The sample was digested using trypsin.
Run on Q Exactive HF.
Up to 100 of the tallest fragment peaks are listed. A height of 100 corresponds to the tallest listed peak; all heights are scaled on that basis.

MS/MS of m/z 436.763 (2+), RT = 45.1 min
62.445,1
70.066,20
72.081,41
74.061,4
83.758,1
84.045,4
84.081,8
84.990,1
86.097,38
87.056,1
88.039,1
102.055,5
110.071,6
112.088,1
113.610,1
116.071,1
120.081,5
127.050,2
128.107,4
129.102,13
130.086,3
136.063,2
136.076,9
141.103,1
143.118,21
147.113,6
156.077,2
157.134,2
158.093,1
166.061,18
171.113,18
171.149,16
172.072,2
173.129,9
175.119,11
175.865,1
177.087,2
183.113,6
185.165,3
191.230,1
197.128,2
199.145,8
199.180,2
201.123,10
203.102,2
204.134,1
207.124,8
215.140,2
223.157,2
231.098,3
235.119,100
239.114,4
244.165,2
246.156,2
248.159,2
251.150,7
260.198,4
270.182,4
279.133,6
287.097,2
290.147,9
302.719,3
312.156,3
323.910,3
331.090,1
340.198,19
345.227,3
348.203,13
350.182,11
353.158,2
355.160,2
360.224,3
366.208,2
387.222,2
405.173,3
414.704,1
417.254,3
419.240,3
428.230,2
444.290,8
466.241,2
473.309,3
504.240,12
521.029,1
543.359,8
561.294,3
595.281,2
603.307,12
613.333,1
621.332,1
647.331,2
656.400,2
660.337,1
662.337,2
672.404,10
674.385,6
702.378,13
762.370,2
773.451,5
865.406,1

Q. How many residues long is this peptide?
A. The peptide is 8 residues long.

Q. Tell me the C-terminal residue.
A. It is arginine (R).

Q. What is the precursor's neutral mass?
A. Neutral mass = 2 × (m/z − 1.00728) = 871.511 Da.

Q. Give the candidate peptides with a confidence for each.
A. VTEVVVAR - firm

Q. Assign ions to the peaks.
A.
72.081	immonium V
74.061	immonium T
84.045	immonium E-H2O
102.055	immonium E
112.088	immonium R-NH3
158.093	y1-NH3
173.129	a2
175.119	y1
183.113	b2-H2O
201.123	b2
246.156	y2
312.156	b3-H2O
345.227	y3
444.290	y4
543.359	y5
672.404	y6
773.451	y7
Another precursor seems to contribute: AVVVVDDR [z=2] - b2 171.113, b3 270.182, y2 290.147, y3 405.173, y4 504.240, y5 603.307, y6 702.378